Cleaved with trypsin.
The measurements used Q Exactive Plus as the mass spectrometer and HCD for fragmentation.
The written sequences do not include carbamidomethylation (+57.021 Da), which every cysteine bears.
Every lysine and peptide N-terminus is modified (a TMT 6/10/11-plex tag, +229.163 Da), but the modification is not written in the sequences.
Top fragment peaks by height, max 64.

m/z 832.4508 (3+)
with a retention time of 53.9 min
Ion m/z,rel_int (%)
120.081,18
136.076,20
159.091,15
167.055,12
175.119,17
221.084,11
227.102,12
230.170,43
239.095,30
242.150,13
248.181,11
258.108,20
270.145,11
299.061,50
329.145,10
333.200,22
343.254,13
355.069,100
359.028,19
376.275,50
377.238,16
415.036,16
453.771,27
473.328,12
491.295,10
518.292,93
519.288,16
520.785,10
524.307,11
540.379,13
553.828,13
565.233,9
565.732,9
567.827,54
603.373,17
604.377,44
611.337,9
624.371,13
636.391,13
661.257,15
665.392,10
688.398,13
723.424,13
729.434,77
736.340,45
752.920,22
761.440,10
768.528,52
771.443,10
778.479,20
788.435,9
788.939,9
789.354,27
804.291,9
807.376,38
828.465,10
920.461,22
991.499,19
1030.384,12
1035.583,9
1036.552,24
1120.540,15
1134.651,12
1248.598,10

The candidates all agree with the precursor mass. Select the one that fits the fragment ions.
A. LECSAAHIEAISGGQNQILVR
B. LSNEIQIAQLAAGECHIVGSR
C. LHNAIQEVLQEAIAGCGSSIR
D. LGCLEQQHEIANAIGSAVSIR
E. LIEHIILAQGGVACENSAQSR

Candidate C, LHNAIQEVLQEAIAGCGSSIR.

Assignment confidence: secure, 99%
Peak assignments: 175.12 = y1+; 230.17 = tag ion; 242.15 = int(IAG); 329.15 = int(QEA); 333.20 = b4++; 343.25 = b1+; 453.77 = b6++; 518.29 = b7++; 519.29 = y5+; 567.83 = b8++; 624.37 = b9++; 665.39 = b4+; 688.40 = b10++; 736.34 = y7+; 752.92 = b11++; 778.48 = b5+; 788.44 = b12++; 788.94 = b12++ 13C; 807.38 = y8+; 920.46 = y9+; 991.50 = y10+; 1035.58 = b7+; 1120.54 = y11+; 1134.65 = b8+; 1248.60 = y12+